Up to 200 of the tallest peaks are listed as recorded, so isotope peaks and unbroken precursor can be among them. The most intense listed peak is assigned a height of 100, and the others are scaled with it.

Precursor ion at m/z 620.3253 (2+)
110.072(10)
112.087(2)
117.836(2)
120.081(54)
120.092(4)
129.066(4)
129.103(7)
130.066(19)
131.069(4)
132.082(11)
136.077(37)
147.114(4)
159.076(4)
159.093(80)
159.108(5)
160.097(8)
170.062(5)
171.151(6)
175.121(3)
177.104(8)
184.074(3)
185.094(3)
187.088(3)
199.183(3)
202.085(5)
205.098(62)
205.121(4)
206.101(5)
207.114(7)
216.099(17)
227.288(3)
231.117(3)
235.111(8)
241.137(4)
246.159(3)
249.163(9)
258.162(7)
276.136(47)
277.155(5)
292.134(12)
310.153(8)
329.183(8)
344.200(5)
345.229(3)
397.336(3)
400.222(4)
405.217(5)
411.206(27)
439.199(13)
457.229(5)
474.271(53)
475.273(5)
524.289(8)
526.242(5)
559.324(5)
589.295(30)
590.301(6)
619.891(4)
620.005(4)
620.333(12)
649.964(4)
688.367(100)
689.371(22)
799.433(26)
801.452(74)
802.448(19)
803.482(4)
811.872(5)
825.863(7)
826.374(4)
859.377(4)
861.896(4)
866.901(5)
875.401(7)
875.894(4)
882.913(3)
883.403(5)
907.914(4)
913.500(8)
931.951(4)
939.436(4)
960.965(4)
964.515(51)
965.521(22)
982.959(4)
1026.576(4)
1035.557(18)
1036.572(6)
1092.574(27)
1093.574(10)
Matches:
1. FGAYIVDGLRE (very strong, 99%)
Monoisotopic mass: 1238.6295 Da
Error: +5.2 ppm
Bond coverage: 6 of 10
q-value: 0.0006
Protein match: Acetyl-CoA carboxylase 1 (ACACA, Q13085)
Protein positions: 2063-2073
Protein's organism: Homo sapiens
Neutral mass: 1238.636 Da
Cleavage: one end was not made by the enzyme
Order not fixed by the main ion series: F1-G2, G8-E11
Assigned peaks: Imm-R-NH3 = 112.09, Imm-F = 120.08, int(GA) = 129.07, Imm-Y = 136.08, a2 = 177.10, b2-H2O = 187.09, b2 = 205.10, b2 isotope = 206.10, int(AY-CO) = 207.11, int(AY) = 235.11, int(YI-CO) = 249.16, b3 = 276.14, int(YI) = 277.16, y3-NH3 = 400.22, int(GAYI) = 405.22, a4 = 411.21, b4 = 439.20, y4 = 474.27, y4 isotope = 475.27, y5 = 589.30, y5 isotope = 590.30, y6 = 688.37, y6 isotope = 689.37, y7 = 801.45, y8 = 964.52, y8 isotope = 965.52, y9 = 1035.56

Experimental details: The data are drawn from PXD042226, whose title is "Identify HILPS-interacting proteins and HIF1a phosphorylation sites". Material from Homo sapiens was analysed. Recorded for this sample: material: RNA pull-down eluate; treatment: bait: biotinylated antisense HILPS RNA (control). Proteins were proteolysed with trypsin. Measured on Q Exactive (HCD).